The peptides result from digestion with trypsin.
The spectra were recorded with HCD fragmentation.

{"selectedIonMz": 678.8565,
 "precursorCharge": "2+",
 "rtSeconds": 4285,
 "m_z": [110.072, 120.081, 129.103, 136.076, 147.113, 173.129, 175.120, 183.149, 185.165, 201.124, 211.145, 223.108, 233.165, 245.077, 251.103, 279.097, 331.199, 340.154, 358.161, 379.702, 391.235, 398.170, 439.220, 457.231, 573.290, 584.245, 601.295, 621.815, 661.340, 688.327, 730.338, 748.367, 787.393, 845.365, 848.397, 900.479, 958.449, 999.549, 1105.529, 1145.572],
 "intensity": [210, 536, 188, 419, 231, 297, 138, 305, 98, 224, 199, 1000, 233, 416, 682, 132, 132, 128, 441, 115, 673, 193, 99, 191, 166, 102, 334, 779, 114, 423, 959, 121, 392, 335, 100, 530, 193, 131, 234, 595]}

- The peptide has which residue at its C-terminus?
  The residue is lysine (K).

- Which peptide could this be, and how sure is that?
  EDLVIVSPNNEK [99%]

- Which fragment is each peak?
  147.113,y1
601.295,y5
688.327,y6
787.393,y7
900.479,y8
999.549,y9
245.077,b2
358.161,b3
457.231,b4
129.103,y1-H2O
340.154,b3-H2O
439.220,b4-H2O
Probable co-eluting peptide: SYFIDPQNEDK (2+), giving b2 251.103, b3 398.170, y6 730.338, y7 845.365, y8 958.449